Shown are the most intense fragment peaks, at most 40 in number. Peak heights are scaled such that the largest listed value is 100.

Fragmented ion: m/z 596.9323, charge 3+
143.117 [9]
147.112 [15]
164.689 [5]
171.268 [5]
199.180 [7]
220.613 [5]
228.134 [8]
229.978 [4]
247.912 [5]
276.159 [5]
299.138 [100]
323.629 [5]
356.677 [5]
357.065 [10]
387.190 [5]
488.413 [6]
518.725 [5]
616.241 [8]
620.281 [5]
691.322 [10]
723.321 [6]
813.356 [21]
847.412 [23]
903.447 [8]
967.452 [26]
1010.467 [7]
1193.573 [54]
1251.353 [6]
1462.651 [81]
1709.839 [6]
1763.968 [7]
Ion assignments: y1 147.112, int GVA 228.134, y2 276.159, a2 299.138, y3-17 387.190, y5 620.281, y6 691.322, y14-17^2 723.321, y15^2 813.356, y8 847.412, y9 1010.467, y14 1462.651
Peptide matches:
1. YYGSGNHYGVASEQEK, 99%
Molecular formula: C78H109N21O28; Matched intensity: 61%; Cleavages seen: 8 of 15

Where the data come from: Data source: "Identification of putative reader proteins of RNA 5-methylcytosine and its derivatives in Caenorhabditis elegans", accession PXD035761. Derived from Caenorhabditis elegans. Conditions of this sample: material: whole worm lysate, RNA bait pulldown; time: gravid adult; medium: NGM plates with E. coli HB101. Enzymatic digestion was performed using trypsin. Acquisition instrument: Q Exactive. Peaks come from MaxQuant's processed lists, in which most multiply charged fragments are given as 1+.